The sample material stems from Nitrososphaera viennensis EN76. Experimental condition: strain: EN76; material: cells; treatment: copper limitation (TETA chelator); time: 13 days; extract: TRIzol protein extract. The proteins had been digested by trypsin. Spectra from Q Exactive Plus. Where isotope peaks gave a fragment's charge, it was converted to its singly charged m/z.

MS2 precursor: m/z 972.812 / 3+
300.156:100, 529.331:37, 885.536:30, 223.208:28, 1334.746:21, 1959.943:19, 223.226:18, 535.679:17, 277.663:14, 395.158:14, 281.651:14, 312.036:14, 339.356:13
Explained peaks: [(300.156, "b3"), (529.331, "y5"), (885.536, "y8")]
Best hit: AVEATEEDIFEYWGYEVKEVPSVVK
Match confidence: 60%